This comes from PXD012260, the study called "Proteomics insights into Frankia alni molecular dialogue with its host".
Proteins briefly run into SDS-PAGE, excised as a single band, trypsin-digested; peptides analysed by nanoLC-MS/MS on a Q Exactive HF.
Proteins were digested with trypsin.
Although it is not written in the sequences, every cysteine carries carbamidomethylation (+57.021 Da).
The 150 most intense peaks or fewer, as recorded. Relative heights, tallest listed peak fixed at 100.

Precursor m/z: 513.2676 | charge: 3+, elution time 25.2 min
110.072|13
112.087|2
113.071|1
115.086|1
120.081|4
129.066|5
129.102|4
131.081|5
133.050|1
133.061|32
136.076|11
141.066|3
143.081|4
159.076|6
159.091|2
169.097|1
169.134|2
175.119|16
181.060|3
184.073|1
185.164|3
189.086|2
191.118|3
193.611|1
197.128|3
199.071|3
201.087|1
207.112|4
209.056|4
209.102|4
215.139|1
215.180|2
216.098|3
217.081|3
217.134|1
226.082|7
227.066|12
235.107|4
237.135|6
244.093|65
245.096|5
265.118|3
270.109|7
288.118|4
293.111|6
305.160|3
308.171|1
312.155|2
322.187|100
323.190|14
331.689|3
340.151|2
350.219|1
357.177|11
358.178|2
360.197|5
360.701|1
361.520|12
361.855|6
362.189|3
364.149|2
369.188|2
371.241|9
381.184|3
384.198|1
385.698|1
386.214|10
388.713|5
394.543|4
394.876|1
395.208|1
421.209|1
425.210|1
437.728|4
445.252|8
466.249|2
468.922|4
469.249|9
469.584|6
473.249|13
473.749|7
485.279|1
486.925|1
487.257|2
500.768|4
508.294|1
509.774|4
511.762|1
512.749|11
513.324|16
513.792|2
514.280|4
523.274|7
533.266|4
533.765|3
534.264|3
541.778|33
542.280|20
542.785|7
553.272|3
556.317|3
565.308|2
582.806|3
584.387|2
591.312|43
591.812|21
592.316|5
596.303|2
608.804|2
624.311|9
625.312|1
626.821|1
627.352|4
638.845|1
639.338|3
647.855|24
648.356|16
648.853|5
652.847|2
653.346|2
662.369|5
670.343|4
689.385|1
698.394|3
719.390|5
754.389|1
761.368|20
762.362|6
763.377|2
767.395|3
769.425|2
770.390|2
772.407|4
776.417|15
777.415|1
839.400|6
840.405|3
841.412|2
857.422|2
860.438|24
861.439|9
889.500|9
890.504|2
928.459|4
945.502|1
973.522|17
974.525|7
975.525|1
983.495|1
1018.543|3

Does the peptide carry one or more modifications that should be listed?
No modifications to list.

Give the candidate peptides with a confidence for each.
DQIVHASPRPDFR - 99%

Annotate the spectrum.
y(2)+ = 322.187, b(2)+ = 244.093, y(10)++ = 591.312, y(9)++ = 541.778, y(11)++ = 647.855, y(10)++ iso1 = 591.812, y(9)++ iso1 = 542.280, y(11)++ iso1 = 648.356, y(1)+ = 175.119, y(2)+ iso1 = 323.190, y(8)++ = 473.249, immonium H = 110.072, b(2)-NH3+ = 227.066, b(3)+ = 357.177, y(8)++ iso1 = 473.749, y(9)++ iso2 = 542.785, b(2)-H2O+ = 226.082, int AS = 159.076, int VH = 237.135, int AS-CO = 131.081, y(10)++ iso2 = 592.316, y(11)++ iso2 = 648.853, b(2)+ iso1 = 245.096, y(7)++ = 437.728, y(10)+++ = 394.543, int HA = 209.102, y(8)-NH3+ = 928.459, y(9)-NH3++ = 533.266, immonium F = 120.081, a(2)+ = 216.098, y(9)-NH3++ iso2 = 534.264, y(9)-NH3++ iso1 = 533.765, y(2)-NH3+ = 305.160, int AS-H2O = 141.066, y(11)-NH3++ = 639.338, y(6)-NH3+ = 770.390, immonium R-NH3 = 112.087, b(11)++ = 608.804, y(7)-NH3+ = 857.422, b(3)-NH3+ = 340.151, int RPD = 369.188, b(3)+ iso1 = 358.178, int VHA = 308.171, y(6)-NH3++ = 385.698, int IVH = 350.219, y(11)-H2O++ = 638.845, y(10)+++ iso2 = 395.208, y(10)+++ iso1 = 394.876